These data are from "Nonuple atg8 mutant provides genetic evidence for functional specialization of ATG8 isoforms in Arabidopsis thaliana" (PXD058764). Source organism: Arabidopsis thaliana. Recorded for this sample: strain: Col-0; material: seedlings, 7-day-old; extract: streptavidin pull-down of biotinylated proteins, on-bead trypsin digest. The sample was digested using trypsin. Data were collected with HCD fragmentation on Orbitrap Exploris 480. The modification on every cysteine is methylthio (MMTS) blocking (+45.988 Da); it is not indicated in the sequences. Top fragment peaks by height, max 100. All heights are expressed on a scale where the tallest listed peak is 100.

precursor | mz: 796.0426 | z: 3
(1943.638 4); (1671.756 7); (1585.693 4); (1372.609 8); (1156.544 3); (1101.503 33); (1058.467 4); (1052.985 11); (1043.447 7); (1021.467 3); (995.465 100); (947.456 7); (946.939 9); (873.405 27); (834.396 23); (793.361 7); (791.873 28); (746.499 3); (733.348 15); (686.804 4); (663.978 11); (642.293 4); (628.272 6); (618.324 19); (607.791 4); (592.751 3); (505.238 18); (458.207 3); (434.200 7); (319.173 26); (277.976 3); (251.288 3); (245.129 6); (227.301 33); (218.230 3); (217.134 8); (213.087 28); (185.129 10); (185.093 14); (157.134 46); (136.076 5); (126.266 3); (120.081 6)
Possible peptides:
  AIPDPFYGLENEAITDIADSGR and a sodium ion in place of a proton (+21.982 Da), position not fixed by the fragments	good, 90%
Neutral mass: 2385.106 Da
Assigned peaks: Imm-F at 120.08, Imm-Y at 136.08, a(2)+ at 157.13, internal-PD-CO at 185.09, b(2)+ at 185.13, internal-PD at 213.09, internal-PF-CO at 217.13, internal-PF at 245.13, y(3)+ at 319.17, y(4)+ at 434.20, y(5)+ at 505.24, y(6)+ at 618.32, y(12)++ at 642.29, y(7)+ at 733.35, y(15)++ at 791.87, y(8)+ at 834.40, y(16)++ at 873.41, y(17)++ at 946.94, y(18)++ at 995.47, y(19)++ at 1052.99, y(20)++ at 1101.50